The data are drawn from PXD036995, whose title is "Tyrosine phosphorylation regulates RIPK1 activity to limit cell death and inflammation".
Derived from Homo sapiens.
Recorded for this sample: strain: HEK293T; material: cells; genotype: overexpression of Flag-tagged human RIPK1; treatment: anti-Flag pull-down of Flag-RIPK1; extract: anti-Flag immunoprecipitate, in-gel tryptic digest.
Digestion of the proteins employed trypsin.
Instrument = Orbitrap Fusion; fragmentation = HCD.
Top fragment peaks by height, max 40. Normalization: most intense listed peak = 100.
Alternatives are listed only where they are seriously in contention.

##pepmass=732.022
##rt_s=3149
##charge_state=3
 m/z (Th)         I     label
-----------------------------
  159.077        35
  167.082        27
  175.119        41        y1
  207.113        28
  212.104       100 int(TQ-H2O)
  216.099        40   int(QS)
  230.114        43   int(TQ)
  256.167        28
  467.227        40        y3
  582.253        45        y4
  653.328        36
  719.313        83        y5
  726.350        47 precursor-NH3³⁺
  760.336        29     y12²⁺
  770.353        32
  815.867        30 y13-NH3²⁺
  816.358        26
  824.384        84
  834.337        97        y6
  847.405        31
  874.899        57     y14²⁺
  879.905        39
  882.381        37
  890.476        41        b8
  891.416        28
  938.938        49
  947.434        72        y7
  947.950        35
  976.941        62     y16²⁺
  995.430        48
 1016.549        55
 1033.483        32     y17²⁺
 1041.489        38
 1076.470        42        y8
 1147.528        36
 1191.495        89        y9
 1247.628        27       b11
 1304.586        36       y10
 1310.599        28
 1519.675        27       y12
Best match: KLGFTQSQIDEIDHDYER
Reliability: very strong
Modified residues: none | Chemical formula: C95H144N26O34 | Bond coverage: 13 of 17 | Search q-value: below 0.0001 | Organism: Homo sapiens | Precursor neutral mass: 2193.044 Da